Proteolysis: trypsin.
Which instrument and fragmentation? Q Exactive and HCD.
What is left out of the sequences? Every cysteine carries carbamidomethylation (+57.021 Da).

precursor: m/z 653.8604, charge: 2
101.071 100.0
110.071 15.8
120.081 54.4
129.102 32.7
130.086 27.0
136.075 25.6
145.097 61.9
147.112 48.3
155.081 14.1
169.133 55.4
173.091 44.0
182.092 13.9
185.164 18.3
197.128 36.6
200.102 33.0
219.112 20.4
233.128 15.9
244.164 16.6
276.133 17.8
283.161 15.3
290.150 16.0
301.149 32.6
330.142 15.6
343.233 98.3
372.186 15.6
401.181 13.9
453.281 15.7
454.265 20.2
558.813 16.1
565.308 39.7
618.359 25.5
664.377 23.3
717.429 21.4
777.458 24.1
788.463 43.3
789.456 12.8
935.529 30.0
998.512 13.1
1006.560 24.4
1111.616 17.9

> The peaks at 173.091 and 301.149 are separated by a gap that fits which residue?
A difference of 128.058 is observed; it matches glutamine (Q), residue mass 128.059.

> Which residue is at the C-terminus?
Residue: lysine (K).

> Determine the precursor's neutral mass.
M = (m/z − 1.00728) × 2 = 1305.706 Da.

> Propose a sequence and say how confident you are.
TAQAFAVFQPVK (confident)

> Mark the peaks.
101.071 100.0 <immonium Q>
110.071 15.8 <n/a>
120.081 54.4 <immonium F>
129.102 32.7 <y1-H2O>
130.086 27.0 <y1-NH3>
136.075 25.6 <n/a>
145.097 61.9 <a2>
147.112 48.3 <y1>
155.081 14.1 <b2-H2O>
169.133 55.4 <internal PV-CO>
173.091 44.0 <b2>
182.092 13.9 <n/a>
185.164 18.3 <n/a>
197.128 36.6 <internal PV>
200.102 33.0 <internal AQ>
219.112 20.4 <internal AF>
233.128 15.9 <n/a>
244.164 16.6 <n/a>
276.133 17.8 <internal FQ>
283.161 15.3 <n/a>
290.150 16.0 <internal AFA>
301.149 32.6 <b3>
330.142 15.6 <n/a>
343.233 98.3 <y3>
372.186 15.6 <b4>
401.181 13.9 <n/a>
453.281 15.7 <y4-H2O>
454.265 20.2 <y4-NH3>
558.813 16.1 <n/a>
565.308 39.7 <n/a>
618.359 25.5 <y5>
664.377 23.3 <n/a>
717.429 21.4 <y6>
777.458 24.1 <n/a>
788.463 43.3 <y7>
789.456 12.8 <n/a>
935.529 30.0 <y8>
998.512 13.1 <n/a>
1006.560 24.4 <y9>
1111.616 17.9 <n/a>

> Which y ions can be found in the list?
y1, y3, y5, y6, y7, y8 and y9.